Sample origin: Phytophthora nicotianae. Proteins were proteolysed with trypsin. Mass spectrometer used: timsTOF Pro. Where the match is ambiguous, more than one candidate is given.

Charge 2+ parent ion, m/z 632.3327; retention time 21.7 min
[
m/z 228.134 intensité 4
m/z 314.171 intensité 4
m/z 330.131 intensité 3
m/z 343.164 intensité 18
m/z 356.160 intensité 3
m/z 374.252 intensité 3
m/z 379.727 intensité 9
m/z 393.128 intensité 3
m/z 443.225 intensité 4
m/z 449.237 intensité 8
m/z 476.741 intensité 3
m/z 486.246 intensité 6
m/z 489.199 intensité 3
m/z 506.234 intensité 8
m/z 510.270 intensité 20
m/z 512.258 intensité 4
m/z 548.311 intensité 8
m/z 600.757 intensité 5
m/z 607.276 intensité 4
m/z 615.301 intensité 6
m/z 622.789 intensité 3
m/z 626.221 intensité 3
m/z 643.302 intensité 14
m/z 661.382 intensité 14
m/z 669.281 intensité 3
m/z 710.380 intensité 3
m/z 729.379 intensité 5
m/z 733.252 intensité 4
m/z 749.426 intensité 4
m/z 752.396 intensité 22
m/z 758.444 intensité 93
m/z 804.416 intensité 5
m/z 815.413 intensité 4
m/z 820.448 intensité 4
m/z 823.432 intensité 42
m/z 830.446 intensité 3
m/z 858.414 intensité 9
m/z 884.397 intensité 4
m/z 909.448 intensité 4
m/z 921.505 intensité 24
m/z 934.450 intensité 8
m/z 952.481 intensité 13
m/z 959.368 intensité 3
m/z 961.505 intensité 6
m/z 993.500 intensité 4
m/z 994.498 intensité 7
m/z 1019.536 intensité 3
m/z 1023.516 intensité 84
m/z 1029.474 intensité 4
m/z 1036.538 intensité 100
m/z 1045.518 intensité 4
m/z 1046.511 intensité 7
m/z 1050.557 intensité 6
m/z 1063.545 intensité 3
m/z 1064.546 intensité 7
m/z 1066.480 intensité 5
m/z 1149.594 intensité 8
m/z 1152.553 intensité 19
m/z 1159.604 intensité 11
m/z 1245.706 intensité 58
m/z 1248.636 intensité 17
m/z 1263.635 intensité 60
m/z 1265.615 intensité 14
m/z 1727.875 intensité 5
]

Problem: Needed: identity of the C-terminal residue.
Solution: It is lysine (K).

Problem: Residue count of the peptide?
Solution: Its length is 11 residues.

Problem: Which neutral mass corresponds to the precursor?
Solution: Mass (neutral) 1262.651 Da, computed as (m/z − 1.00728) × 2.

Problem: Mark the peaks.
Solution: 449.237 (y4), 548.311 (y5), 661.382 (y6), 758.444 (y7), 379.727 (y7++), 921.505 (y8), 1036.538 (y9), 1149.594 (y10), 228.134 (b2), 343.164 (b3), 506.234 (b4), 489.199 (b4-NH3)

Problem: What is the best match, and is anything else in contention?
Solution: NIDYPIVTNSK
Reliability: confident, 99%
Further peaks fit a co-eluting peptide: LEAEAEITAYR/2 at m/z 633.33, with 314.171 (b3), 510.270 (y4), 752.396 (y6), 823.432 (y7), 952.481 (y8), 1023.516 (y9), 1152.553 (y10)